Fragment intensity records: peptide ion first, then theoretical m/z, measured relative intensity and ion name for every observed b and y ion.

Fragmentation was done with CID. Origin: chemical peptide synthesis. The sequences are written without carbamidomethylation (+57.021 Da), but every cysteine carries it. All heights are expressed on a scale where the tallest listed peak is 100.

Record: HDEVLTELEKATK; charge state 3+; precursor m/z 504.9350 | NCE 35
688.37;100 y12++
481.20;76 b4
689.42;76 y6
594.29;74 b5
576.34;72 y5
460.26;63 y8++
824.38;58 b7
345.21;51 y6++
683.85;37 b12++
818.46;37 y7
630.86;37 y11++
447.29;32 y4
919.51;29 y8
633.32;23 b11++
348.17;19 b6++
695.34;19 b6
319.20;19 y3
566.33;16 y10++
253.09;15 b2
409.73;13 y7++
1066.51;13 b9
516.80;13 y9++
937.46;10 b8
382.14;9 b3
412.69;7 b7++
469.23;6 b8++
248.16;6 y2
224.15;5 y4++
147.11;5 y1
533.76;4 b9++
597.80;3 b10++
1032.59;3 y9
297.65;3 b5++
288.67;2 y5++
1194.60;2 b10
241.11;1 b4++
1131.66;1 y10
160.10;1 y3++

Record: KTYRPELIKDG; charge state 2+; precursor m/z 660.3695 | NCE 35
622.85;100 b10++
1001.58;96 b8
565.34;64 b9++
501.29;25 b8++
888.49;22 b7
596.32;21 y10++
319.16;18 y3
549.31;13 b4
775.41;13 b6
1191.64;8 y10
1090.59;7 y9
545.33;7 y5
771.42;7 y7
432.25;5 y4
444.75;4 b7++
646.37;2 b5
927.53;2 y8
1129.67;2 b9
230.15;1 b2
388.21;1 b6++
464.27;1 y8++
393.21;1 b3
674.37;1 y6
273.17;1 y5++
386.22;1 y7++
191.07;1 y2

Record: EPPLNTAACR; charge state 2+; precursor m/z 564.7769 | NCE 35
578.27;100 y5
451.73;89 y8++
406.19;40 y3
477.22;33 y4
692.31;30 y6
335.15;28 y2
902.45;14 y8
175.12;5 y1
805.40;2 y7
500.26;2 y9++
227.10;1 b2
551.28;1 b5
437.24;1 b4
954.43;1 b9
794.40;1 b8
999.50;1 y9
652.33;1 b6
723.37;1 b7

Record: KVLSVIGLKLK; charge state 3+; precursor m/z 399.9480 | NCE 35
558.40;100 y5
535.37;83 y10++
527.36;83 b5
336.24;49 y6++
485.84;35 y9++
279.70;24 y5++
671.48;12 y6
388.29;11 y3
501.38;10 y4
526.37;7 b10++
429.29;7 y8++
640.44;5 b6
428.29;5 b4
320.72;4 b6++
251.19;3 y4++
147.11;3 y1
697.46;3 b7
385.78;3 y7++
857.58;2 y8
260.20;2 y2
349.23;2 b7++
228.17;2 b2
770.55;1 y7
171.13;1 b3++
810.54;1 b8
264.18;1 b5++
469.82;1 b9++
341.25;1 b3
970.67;1 y9
938.64;1 b9
194.65;1 y3++

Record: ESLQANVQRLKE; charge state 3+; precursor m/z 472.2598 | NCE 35
479.28;100 y8++
543.31;67 y9++
443.76;63 y7++
599.85;11 y10++
337.20;7 y5++
148.06;5 y1
273.17;4 y4++
634.36;4 b11++
643.30;3 b6
643.36;3 y11++
673.40;3 y5
545.34;3 y4
389.24;3 y3
276.16;3 y2
330.17;2 b3
458.22;2 b4
570.31;2 b10++
772.47;1 y6
217.08;1 b2
195.12;1 y3++
742.37;1 b7
886.51;1 y7
1139.62;1 b10

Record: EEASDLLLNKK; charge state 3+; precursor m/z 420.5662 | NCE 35
501.30;100 y9++
465.78;88 y8++
364.76;12 y6++
195.13;5 y3++
422.27;3 y7++
308.21;2 y5++
251.67;2 y4++
615.42;1 y5
532.19;1 b5
557.29;1 b10++
147.11;1 y1
389.25;1 y3
565.82;1 y10++
259.09;1 b2
275.21;1 y2
758.36;1 b7
645.27;1 b6
330.13;1 b3
728.50;1 y6
138.11;1 y2++

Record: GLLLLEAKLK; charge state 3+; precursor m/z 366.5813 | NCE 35
464.32;100 y8++
407.77;23 y7++
171.11;15 b2
351.23;7 y6++
284.20;5 b3
230.17;1 y4++
397.28;1 b4
701.46;1 y6
294.69;1 y5++
588.37;1 y5
510.36;1 b5
639.41;1 b6
459.33;1 y4
147.11;1 y1
260.20;1 y2
476.32;1 b9++
388.29;1 y3
419.77;1 b8++
520.86;1 y9++
838.54;1 b8
814.54;1 y7
710.44;1 b7

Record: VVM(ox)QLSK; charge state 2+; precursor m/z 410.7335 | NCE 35
622.32;100 y5
199.14;21 b2
361.20;11 y6++
234.14;10 y2
721.39;10 y6
475.29;10 y4
587.32;8 b5
346.18;4 b3
674.35;4 b6
347.23;3 y3
147.11;3 y1
311.67;2 y5++
474.24;2 b4
238.15;1 y4++

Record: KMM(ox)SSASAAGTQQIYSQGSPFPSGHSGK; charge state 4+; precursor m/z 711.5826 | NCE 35
635.97;100 y18+++
913.45;91 y9
774.88;89 y15++
654.98;86 y19+++
838.90;85 y16++
678.66;83 y20+++
953.46;81 y18++
441.20;80 b9++
902.93;74 y17++
457.23;68 y9++
810.35;64 b8
669.33;49 y7
652.28;43 b6
405.68;39 b8++
881.39;38 b9
584.26;34 b12++
829.88;28 b16++
739.31;28 b7
648.29;27 b13++
529.26;23 y11++
520.23;20 b11++
718.33;20 y14++
335.17;19 y7++
602.29;19 y17+++
581.24;18 b5
965.94;18 b19++
938.41;17 b10
593.29;17 y12++
500.75;15 y10++
1088.00;14 b21++
704.83;14 b14++
851.72;12 b25+++
731.35;11 y22+++
370.16;11 b7++
469.71;11 b10++
905.74;11 y27+++
1000.48;10 y10
1057.51;10 y11
816.40;10 y8
494.21;8 b4
559.61;8 y16+++
572.28;8 y6
1053.01;7 y21++
407.18;7 b3
922.42;7 b18++
485.25;7 y5
428.23;6 y4
1039.45;5 b11
353.17;5 y11+++
862.06;5 y26+++
880.73;5 b26+++
516.92;4 y15+++
326.64;4 b6++
479.22;4 y14+++
291.12;4 b5++
291.17;4 y3
1277.08;3 b25++
1167.51;3 b12
334.17;2 y10+++
286.64;2 y6++
1180.04;2 b23++
395.86;2 y12+++
243.13;2 y5++
305.16;1 y9+++
1292.59;1 y26++
247.61;1 b4++
1175.56;1 y24++
1435.66;1 y14
1295.57;1 b13
1272.60;1 y13
260.14;1 b2
204.09;1 b3++
204.13;1 y2
1136.52;1 b22++
1185.56;1 y12
1349.11;1 b27++

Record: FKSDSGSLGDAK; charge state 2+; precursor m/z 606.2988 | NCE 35
936.43;100 y10
994.45;41 b10
276.17;19 b2
734.37;18 y8
532.76;16 y11++
533.25;16 b11++
218.15;13 y2
849.39;12 y9
478.23;10 b4
647.34;7 y7
1065.48;5 b11
822.40;3 b8
363.20;3 b3
390.20;3 y4
565.26;2 b5
590.31;2 y6
503.28;2 y5
709.32;1 b7
879.42;1 b9
622.28;1 b6
333.18;1 y3
1064.52;1 y11
497.73;1 b10++
355.16;1 b7++
311.65;1 b6++
425.20;1 y9++
367.69;1 y8++
324.17;1 y7++

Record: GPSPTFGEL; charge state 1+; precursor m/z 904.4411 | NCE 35
663.33;100 y6
773.35;37 b8
587.28;19 b6
750.37;10 y7
644.30;9 b7
465.23;5 y4
440.21;4 b5
566.28;1 y5
847.42;1 y8
339.17;1 b4
318.17;1 y3
261.14;1 y2